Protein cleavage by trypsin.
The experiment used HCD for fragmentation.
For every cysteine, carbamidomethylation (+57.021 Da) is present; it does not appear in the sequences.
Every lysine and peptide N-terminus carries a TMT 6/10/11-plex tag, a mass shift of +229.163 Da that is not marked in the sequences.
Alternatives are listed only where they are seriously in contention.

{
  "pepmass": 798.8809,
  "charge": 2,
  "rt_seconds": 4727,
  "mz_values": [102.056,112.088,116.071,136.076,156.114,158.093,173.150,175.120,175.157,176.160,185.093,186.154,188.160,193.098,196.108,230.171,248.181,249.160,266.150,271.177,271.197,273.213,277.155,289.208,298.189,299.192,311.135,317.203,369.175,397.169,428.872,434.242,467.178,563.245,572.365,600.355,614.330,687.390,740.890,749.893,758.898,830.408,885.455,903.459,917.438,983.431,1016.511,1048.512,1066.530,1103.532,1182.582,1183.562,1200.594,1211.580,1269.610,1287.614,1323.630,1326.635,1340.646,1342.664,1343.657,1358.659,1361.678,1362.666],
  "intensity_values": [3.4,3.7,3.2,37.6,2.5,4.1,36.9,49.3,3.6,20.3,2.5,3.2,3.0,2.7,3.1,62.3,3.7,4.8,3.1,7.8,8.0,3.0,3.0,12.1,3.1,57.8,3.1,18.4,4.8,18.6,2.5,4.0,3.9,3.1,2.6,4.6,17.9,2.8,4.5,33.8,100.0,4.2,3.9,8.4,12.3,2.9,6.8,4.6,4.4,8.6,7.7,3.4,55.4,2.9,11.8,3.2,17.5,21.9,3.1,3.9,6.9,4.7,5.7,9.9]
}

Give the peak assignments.
175.120 = y_1 +R; 614.330 = y_4 +YYI; 830.408 = y_6 +SE; 917.438 = y_7 +S; 1016.511 = y_8 +V; 1103.532 = y_9 +S; 1200.594 = y_10 +P; 397.169 = b_1 +S(+79.97); 983.431 = b_7; 158.093 = y_1-17; 271.177 = y_2-17; 434.242 = y_3-17; 1182.582 = y_10-18; 1183.562 = y_10-17; 563.245 = b_3-18; 885.455 = b_7-98; 1048.512 = b_8-98; 1211.580 = b_9-98; 369.175 = a_1; 749.893 = precursor-98^2; 467.178 = int(SSEY); 102.056 = imm E; 112.088 = imm R-17; 136.076 = imm Y; 230.171 = cleaved tag

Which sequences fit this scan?
1. S(+79.97)PSVSSEYYIR, probability 99%

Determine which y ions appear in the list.
y1, y4, y6, y7, y8, y9 and y10.

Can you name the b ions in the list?
b1 and b7.